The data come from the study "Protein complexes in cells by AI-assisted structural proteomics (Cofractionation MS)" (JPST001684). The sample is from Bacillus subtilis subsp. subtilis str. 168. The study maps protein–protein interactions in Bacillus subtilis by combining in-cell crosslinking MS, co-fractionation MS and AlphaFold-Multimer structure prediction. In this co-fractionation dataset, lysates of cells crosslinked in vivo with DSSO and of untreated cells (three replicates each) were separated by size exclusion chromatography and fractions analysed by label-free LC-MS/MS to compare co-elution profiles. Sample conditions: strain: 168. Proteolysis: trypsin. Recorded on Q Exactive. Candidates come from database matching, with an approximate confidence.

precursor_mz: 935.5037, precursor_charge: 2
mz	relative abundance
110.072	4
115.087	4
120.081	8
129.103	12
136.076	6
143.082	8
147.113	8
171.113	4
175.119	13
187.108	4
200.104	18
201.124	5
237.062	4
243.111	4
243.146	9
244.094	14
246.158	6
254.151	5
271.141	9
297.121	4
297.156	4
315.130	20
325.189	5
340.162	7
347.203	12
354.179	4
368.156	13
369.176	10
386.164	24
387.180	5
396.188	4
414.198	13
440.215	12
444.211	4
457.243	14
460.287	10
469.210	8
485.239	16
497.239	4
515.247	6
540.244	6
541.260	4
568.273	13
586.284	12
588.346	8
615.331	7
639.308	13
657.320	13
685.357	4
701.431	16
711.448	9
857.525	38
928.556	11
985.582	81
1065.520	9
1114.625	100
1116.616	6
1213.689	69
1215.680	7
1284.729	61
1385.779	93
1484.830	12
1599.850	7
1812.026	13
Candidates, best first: {"AAGADVTAVEGAGVLQLTAR": "99%"}
PTMs: none
Calculated mass: 1868.9956 Da
Source protein: Probable molybdopterin-guanine dinucleotide biosynthesis adapter protein (mobB, O31704)
Position in protein: 64-83
Precursor neutral mass: 1868.993 Da
Fragment annotation: 115.087 is a2, 143.082 is b2, 171.113 is int AV, 175.119 is y1, 200.104 is b3, 201.124 is int VT, 243.146 is a4, 244.094 is int GAD, 246.158 is y2, 271.141 is b4, 315.130 is int AGAD, 347.203 is y3, 368.156 is b5-18, 386.164 is b5, 457.243 is a6, 460.287 is y4, 485.239 is b6, 568.273 is b7-18, 586.284 is b7, 588.346 is y5, 639.308 is b8-18, 657.320 is b8, 701.431 is y6, 857.525 is y8, 928.556 is y9, 985.582 is y10, 1114.625 is y11, 1213.689 is y12, 1284.729 is y13, 1385.779 is y14, 1484.830 is y15, 1599.850 is y16